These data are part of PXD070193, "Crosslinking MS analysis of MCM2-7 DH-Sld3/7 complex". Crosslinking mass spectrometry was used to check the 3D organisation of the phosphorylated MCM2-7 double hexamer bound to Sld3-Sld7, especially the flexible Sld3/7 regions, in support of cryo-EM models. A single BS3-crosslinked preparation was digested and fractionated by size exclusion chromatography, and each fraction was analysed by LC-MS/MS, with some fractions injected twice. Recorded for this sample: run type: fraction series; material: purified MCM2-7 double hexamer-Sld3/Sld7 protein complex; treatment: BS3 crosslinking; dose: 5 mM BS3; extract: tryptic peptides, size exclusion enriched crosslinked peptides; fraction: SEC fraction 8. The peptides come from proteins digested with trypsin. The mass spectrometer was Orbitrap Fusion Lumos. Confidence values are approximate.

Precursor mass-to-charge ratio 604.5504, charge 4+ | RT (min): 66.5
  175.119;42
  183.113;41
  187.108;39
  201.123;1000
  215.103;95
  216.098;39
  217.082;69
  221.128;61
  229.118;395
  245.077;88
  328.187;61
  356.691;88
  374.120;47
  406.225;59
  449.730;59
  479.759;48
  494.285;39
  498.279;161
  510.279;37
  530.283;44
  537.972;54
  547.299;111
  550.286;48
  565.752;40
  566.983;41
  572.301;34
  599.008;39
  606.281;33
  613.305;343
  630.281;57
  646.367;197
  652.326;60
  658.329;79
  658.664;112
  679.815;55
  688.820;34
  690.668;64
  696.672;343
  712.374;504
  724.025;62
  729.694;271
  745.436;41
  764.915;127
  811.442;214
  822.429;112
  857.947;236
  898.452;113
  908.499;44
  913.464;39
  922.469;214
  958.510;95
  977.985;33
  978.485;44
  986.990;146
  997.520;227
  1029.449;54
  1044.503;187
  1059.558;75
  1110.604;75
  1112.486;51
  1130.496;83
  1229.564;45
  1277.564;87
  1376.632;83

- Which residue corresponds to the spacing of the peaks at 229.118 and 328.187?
  The observed gap, 99.069, agrees with the residue mass of valine (V), 99.068.

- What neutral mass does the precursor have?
  Using (m/z − 1.00728) × 4, the mass is 2414.172 Da.

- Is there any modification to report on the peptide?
  Modifications to report: none.

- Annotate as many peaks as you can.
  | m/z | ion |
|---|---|
| 175.119 | y1+ |
| 498.279 | y4+ |
| 613.305 | y5+ |
| 712.374 | y6+ |
| 356.691 | y6++ |
| 811.442 | y7+ |
| 406.225 | y7++ |
| 958.510 | y8+ |
| 479.759 | y8++ |
| 1059.558 | y9+ |
| 530.283 | y9++ |
| 764.915 | y13++ |
| 510.279 | y13+++ |
| 822.429 | y14++ |
| 857.947 | y15++ |
| 572.301 | y15+++ |
| 922.469 | y16++ |
| 986.990 | y17++ |
| 658.329 | y17+++ |
| 1044.503 | y18++ |
| 696.672 | y18+++ |
| 729.694 | y19+++ |
| 229.118 | b2+ |
| 328.187 | b3+ |
| 913.464 | y16-H2O++ |
| 977.985 | y17-H2O++ |
| 978.485 | y17-NH3++ |
| 201.123 | a2+ |
| 187.108 | int VD-CO |
| 215.103 | int VD |
| 217.082 | int DE-CO |
| 245.077 | int DE |
| 374.120 | int DEE |
| 658.664 | y17+++ 13C |

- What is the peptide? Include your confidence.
  DLVDEEADERLATFVVDSHVR - near certain

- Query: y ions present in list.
  y1, y4, y5, y6, y7, y8, y9, y13, y14, y15, y16, y17, y18 and y19.

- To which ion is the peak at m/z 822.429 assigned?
  The ion y14++ accounts for m/z 822.429: the last 14 residues (DERLATFVVDSHVR), charge 2+.

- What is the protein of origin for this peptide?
  DNA replication licensing factor MCM2 (MCM2, P29469), residues 685 to 705.